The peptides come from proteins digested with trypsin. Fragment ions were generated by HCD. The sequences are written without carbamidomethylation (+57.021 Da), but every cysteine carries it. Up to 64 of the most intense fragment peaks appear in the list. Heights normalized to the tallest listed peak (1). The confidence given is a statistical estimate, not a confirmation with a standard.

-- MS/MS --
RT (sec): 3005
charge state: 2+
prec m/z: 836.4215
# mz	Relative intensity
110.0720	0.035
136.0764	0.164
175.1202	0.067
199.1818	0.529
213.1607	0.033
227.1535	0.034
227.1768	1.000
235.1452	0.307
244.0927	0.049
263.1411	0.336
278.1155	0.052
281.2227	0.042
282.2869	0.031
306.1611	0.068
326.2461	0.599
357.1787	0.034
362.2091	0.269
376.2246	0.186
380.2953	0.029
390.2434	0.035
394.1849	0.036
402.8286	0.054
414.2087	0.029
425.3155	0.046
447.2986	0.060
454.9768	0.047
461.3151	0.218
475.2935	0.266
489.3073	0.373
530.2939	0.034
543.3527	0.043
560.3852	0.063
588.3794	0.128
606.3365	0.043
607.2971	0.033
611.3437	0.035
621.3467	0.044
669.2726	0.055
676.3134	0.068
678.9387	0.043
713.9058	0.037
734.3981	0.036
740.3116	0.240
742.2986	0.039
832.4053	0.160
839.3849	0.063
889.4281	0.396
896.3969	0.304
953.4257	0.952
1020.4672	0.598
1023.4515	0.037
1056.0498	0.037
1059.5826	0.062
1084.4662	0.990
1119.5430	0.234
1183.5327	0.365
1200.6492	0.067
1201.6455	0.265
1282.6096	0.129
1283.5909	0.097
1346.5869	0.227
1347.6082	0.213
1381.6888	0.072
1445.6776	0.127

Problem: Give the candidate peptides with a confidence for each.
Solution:
  LIVYVMGGVAM[Oxidation]SEMR | 0.98

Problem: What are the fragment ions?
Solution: {"136.0764": "immonium Y", "175.1202": "y1", "199.1818": "a2", "213.1607": "int IV", "227.1768": "b2", "235.1452": "int VY-CO", "263.1411": "int VY", "306.1611": "y2", "326.2461": "b3", "362.2091": "int VYV", "376.2246": "int IVY", "394.1849": "int YVM", "461.3151": "a4", "475.2935": "int IVYV", "489.3073": "b4", "560.3852": "a5", "588.3794": "b5", "669.2726": "y5", "676.3134": "y6-CH4SO", "740.3116": "y6", "832.4053": "y8-CH4SO", "839.3849": "y7", "889.4281": "y9-CH4SO", "896.3969": "y8", "953.4257": "y9", "1020.4672": "y10-CH4SO", "1084.4662": "y10", "1119.5430": "y11-CH4SO", "1183.5327": "y11", "1346.5869": "y12", "1445.6776": "y13"}